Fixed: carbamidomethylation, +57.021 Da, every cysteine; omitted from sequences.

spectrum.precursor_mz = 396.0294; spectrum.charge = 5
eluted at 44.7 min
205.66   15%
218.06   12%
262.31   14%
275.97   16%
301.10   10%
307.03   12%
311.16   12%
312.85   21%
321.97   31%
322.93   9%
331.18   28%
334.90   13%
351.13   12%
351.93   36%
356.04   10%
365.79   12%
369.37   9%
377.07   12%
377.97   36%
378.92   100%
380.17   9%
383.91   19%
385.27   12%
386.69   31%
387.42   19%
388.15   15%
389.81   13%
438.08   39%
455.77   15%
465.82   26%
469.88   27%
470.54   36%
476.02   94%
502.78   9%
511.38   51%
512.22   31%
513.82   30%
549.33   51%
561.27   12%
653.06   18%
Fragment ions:
218.06: y2 +AK
331.18: y3 +L
476.02: y12^3
513.82: y13^3 +L
549.33: b14^3
Best match: VKPLLN[+0.9840]SIRHEDELLAK 70%; VKPLLNSIR[+0.9840]HEDELLAK 15%; something unlisted 15%

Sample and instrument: The digesting enzyme was trypsin. MS/MS fragmentation: CID. Fragment m/z values are accurate only to about 0.5.